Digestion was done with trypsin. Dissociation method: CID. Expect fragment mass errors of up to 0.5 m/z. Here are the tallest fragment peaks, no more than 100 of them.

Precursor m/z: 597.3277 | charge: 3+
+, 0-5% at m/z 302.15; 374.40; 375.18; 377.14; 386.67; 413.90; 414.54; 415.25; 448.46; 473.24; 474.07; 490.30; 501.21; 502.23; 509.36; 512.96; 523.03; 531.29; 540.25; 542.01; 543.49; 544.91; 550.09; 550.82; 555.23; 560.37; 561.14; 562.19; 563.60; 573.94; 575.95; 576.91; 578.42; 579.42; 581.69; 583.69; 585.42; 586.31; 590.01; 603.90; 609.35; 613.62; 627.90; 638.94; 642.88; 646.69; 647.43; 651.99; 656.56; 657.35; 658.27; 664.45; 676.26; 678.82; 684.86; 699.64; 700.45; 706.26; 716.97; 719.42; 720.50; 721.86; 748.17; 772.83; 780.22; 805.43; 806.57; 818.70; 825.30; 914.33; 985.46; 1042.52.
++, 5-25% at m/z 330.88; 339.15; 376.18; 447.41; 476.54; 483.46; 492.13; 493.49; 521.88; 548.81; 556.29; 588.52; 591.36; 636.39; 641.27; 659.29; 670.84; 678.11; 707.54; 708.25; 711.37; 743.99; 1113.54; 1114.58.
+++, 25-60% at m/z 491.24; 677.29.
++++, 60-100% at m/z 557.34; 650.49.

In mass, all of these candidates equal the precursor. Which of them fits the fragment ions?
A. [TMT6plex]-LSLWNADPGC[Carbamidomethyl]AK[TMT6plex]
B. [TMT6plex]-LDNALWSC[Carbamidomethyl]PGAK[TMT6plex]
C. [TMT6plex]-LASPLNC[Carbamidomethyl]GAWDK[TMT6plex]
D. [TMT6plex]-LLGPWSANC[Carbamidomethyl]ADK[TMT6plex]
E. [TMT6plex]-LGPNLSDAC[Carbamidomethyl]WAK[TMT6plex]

Choice C, [TMT6plex]-LASPLNC[Carbamidomethyl]GAWDK[TMT6plex].

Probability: 99%
Peak identities: 376.18 [y1]; 377.14 [y1+i]; 483.46 [y6²⁺]; 491.24 [y2]; 492.13 [y2+i]; 493.49 [b7²⁺]; 501.21 [b3]; 502.23 [b3+i]; 521.88 [b8²⁺]; 540.25 [y7²⁺]; 557.34 [b9²⁺]; 591.36 [parent-H2O³⁺]; 641.27 [b10-H2O²⁺]; 650.49 [b10²⁺]; 659.29 [y3-H2O]; 677.29 [y3]; 678.11 [y3+i]; 708.25 [b11²⁺]; 711.37 [b5]; 805.43 [y5]; 806.57 [y5+i]; 985.46 [b7]; 1113.54 [b9]; 1114.58 [b9+i]